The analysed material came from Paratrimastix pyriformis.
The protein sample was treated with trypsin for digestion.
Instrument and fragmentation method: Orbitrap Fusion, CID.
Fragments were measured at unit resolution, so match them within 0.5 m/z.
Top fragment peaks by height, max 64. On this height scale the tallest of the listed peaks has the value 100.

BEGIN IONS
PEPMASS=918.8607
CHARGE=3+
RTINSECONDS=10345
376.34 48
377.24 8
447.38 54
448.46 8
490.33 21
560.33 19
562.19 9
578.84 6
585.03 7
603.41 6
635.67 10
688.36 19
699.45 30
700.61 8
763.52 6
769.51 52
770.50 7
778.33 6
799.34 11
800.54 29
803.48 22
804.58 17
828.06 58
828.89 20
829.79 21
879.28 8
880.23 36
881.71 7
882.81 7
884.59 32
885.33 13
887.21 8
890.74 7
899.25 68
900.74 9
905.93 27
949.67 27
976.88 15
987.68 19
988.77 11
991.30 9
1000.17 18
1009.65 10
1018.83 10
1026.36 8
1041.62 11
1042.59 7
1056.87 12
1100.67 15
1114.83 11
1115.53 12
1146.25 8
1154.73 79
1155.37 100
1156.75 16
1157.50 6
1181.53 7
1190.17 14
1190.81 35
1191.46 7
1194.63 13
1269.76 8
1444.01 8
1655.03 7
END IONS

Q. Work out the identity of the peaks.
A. 376.34 -> y1 +K(+229.16), 447.38 -> y2 +A, 560.33 -> y3 +L, 688.36 -> y4 +Q, 803.48 -> y5 +D, 987.68 -> y7 +AL, 1100.67 -> y8 +L, 800.54 -> b5, 1041.62 -> b7 +IQ, 699.45 -> b11²⁺, 778.33 -> b13²⁺ +SA, 1655.03 -> b14 +V, 828.06 -> b14²⁺, 884.59 -> b15²⁺ +L, 976.88 -> b17²⁺ +AL, 763.52 -> y13-H2O²⁺, 1194.63 -> b9-NH3, 769.51 -> b13-H2O²⁺, 1154.73 -> b8 or b20²⁺, 1190.17 -> b21²⁺ or y21-H2O²⁺, 377.24 -> y1 M+1, 448.46 -> y2 M+1, 988.77 -> y7 M+1, 1042.59 -> b7 M+1

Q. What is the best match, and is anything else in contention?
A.
1. (+229.16)-QVLDDIQLGDASAVLALDQLAK(+229.16) (0.99)

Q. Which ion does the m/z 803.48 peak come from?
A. The peak at m/z 803.48 is the ion y5, which here means the last 5 residues (DQLAK), charge 1+.

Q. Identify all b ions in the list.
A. b5, b7, b11, b13, b14, b15 and b17.

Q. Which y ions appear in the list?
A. y1, y2, y3, y4, y5, y7 and y8.